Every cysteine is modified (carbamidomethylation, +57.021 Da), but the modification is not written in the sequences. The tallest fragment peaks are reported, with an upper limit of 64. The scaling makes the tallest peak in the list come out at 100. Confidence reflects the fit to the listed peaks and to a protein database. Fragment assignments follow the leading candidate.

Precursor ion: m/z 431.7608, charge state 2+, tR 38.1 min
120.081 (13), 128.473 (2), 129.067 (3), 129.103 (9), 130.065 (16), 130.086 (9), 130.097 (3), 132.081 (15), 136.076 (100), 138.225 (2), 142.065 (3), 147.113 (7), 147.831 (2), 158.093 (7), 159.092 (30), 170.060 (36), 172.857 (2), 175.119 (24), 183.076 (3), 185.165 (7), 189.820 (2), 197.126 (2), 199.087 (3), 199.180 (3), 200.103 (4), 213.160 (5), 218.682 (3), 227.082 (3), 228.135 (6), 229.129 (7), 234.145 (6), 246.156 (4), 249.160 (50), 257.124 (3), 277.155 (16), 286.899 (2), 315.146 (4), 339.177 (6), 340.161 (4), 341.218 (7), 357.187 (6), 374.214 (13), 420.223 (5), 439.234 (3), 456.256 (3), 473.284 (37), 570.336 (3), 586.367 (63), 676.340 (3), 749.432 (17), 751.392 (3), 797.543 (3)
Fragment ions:
* 136.076 = immonium Y
* 158.093 = y1-17
* 175.119 = y1
* 185.165 = internal IV-28
* 200.103 = internal QA
* 213.160 = internal IV
* 228.135 = internal VQ
* 229.129 = y2-17
* 246.156 = y2
* 249.160 = a2
* 277.155 = b2
* 341.218 = internal IVQ
* 357.187 = y3-17
* 374.214 = y3
* 456.256 = y4-17
* 473.284 = y4
* 586.367 = y5
* 749.432 = y6
ID: LYIVQAR (99%)
Mods: none
Molecular formula: C40H67N11O10
Monoisotopic mass: 861.5072 Da
Precursor mass error: -0.2 ppm
Matched intensity: 64%
Backbone bonds with an ion: 6 of 6
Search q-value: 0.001
Protein match: Phosphoenolpyruvate synthase (ppsA, B4EX56)
Position in protein: 331-337
Precursor neutral mass: 861.507 Da
Order not shown by the fragments: none

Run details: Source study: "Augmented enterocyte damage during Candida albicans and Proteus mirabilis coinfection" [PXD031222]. The study's record names Candida albicans and Proteus mirabilis HI4320. Recorded for this sample: strain: HI4320; medium: KBM cell culture medium; treatment: none (unconditioned medium); time: 5 h. Enzymatic digestion was performed using trypsin. Instrument: Q Exactive HF.